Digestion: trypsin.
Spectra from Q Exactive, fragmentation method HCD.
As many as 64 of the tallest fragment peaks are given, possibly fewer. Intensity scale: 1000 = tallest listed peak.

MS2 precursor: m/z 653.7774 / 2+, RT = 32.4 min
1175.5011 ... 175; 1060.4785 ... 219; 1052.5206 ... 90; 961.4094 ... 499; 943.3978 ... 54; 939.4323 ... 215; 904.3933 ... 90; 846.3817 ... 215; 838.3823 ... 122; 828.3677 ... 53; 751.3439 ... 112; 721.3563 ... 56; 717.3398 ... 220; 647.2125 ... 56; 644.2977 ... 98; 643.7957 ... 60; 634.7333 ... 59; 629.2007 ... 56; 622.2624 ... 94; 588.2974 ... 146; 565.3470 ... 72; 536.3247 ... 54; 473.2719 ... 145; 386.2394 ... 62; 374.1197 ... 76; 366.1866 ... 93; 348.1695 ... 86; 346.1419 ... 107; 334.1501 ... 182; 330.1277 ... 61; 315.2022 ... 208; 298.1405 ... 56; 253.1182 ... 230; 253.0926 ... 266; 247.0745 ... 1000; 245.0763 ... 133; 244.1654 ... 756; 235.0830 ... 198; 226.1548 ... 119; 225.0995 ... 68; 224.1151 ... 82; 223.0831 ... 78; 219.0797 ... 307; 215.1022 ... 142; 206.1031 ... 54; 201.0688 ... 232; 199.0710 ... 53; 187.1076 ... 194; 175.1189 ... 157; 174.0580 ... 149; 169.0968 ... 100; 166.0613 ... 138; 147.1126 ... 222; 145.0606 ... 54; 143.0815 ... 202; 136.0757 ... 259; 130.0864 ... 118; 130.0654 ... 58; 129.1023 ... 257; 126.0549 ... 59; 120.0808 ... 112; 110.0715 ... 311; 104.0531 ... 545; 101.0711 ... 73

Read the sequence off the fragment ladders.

The neutral mass is 1305.540 Da for the 2+ precursor at m/z 653.7774.

y-ion series, C-terminus onward, starting at 19.018 (water plus a proton):
y1 147.1126: +128.0948 = K
y2 244.1654: +97.0528 = P
y3 315.2022: +71.0368 = A
y4 386.2394: +71.0372 = A
y5 473.2719: +87.0325 = S
y6 588.2974: +115.0255 = D
y7 717.3398: +129.0424 = E
y8 846.3817: +129.0419 = E
y9 961.4094: +115.0277 = D
y10 1060.4785: +99.0691 = V
y11 1175.5011: +115.0226 = D
The last y ion falls 131.05 short of MH+, which corresponds to M

From the N-terminus, the b series, with one proton (1.007) as its origin:
b2 247.0745: +246.0672 = a mass that would fit D + M
b3 346.1419: +99.0674 = V

The match is the peptide MDVDEEDSAAPK. Its calculated mass is 1305.539 Da.

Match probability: 99%
Assigned peaks:
Imm-M 104.05
y1-H2O 129.10
y1-NH3 130.09
internal-AA 143.08
y1 147.11
internal-AP 169.10
internal-DV-CO 187.11
internal-DV 215.10
a2 219.08
y2-H2O 226.15
y2 244.17
internal-DE 245.08
b2 247.07
y3 315.20
internal-DVD 330.13
b3 346.14
internal-DEE 374.12
y4 386.24
y5 473.27
y6 588.30
y7 717.34
y8-H2O 828.37
y8 846.38
y9-H2O 943.40
y9 961.41
y10 1060.48
y11 1175.50